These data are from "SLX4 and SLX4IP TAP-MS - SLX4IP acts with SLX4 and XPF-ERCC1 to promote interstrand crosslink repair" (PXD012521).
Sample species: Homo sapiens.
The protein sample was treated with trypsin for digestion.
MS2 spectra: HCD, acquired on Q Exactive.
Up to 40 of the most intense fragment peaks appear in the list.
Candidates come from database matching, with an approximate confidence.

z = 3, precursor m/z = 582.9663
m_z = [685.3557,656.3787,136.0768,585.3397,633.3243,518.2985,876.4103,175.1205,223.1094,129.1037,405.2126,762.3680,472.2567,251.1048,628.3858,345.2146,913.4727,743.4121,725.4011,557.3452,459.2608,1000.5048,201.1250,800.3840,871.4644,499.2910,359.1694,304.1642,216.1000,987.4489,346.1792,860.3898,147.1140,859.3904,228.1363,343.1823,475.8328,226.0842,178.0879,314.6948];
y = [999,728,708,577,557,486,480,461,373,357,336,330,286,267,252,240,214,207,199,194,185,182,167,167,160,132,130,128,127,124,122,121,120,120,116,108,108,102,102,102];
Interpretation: SRDLLASQNEDLTER (99%)
Error: +13.0 ppm; Bonds covered: 12 of 14; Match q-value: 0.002; Taxon: Homo sapiens; Specificity: one end was not made by the enzyme; Order taken from the database: S1-D3
Peaks accounted for: y1 175.1205; internal SQ 216.1000; y2 304.1642; b3 359.1694; y3 405.2126; b4 472.2567; y4 518.2985; a5 557.3452; b5 585.3397; a6 628.3858; y5 633.3243; b6 656.3787; b7-H2O 725.4011; b7 743.4121; y6 762.3680; y7-NH3 859.3904; y7-NH3 iso1 860.3898; b8 871.4644; y7 876.4103; y8-NH3 987.4489